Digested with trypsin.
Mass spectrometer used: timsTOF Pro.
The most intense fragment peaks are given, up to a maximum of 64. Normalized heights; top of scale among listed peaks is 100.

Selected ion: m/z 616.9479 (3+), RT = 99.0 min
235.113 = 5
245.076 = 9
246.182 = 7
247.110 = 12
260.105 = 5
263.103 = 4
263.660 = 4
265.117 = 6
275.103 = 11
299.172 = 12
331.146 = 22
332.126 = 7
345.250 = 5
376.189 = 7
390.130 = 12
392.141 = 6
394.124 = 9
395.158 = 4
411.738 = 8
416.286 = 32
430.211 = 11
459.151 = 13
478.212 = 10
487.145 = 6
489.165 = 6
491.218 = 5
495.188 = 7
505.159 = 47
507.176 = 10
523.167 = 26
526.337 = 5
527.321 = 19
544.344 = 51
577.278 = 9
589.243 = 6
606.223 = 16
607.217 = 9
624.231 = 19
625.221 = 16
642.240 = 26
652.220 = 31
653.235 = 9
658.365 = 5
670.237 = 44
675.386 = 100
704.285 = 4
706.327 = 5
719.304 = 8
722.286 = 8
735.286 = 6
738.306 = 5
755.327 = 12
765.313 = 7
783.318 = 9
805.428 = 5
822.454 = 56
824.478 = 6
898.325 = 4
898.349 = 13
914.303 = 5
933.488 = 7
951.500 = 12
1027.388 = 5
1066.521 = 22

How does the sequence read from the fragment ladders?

From precursor m/z 616.9479 and charge 3+, the neutral mass comes to 1847.822 Da.

y series, C-terminal residue first, counted from water plus a proton (19.018):
y2 246.182: +227.164 = possibly K + V (order not shown)
y3 345.250: +99.068 = V
y4 416.286: +71.036 = A
y5 544.344: +128.058 = Q
y6 675.386: +131.042 = M
y7 822.454: +147.068 = F
y8 951.500: +129.046 = E
y9 1066.521: +115.021 = D
Last y -> MH+ (whole peptide): 782.31 = an unassigned stretch

Take a proton (1.007) as the start and read the b series from the N-terminus:
b? 523.167: +522.160 = an unassigned stretch
b? 670.237: +147.070 = F
b? 783.318: +113.081 = L/I
b? 898.349: +115.031 = D
b? 1027.388: +129.039 = E

Putting the steps together: [522.160 Da]FLDEFMQAV[227.164 Da]. This is not a full sequence. Read L as L or I.

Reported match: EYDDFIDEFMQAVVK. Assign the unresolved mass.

522.160 = EYDD (calculated 522.160)
227.164 = VK (calculated 227.163)
Peptide mass: 1847.829 Da (calculated).

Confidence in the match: 99%
Identified fragments:
mz,ion
675.386,y6
822.454,y7
544.344,y5
505.159,b4-18
670.237,b5
416.286,y4
652.220,b5-18
642.240,a5
523.167,b4
331.146,internal-MQA
1066.521,y9
527.321,y5-17
898.349,b7
755.327,a6
951.500,y8
299.172,internal-QAV
390.130,b3-18
275.103,b2-18
430.211,internal-MQAV
478.212,internal-FMQA
783.318,b6
245.076,internal-DE
394.124,internal-YDD
376.189,internal-DFI
765.313,b6-18
246.182,y2
933.488,y8-18
265.117,a2
345.250,y3
491.218,internal-DDFI
260.105,internal-MQ
805.428,y7-17
1027.388,b8
658.365,y6-17
263.103,internal-DF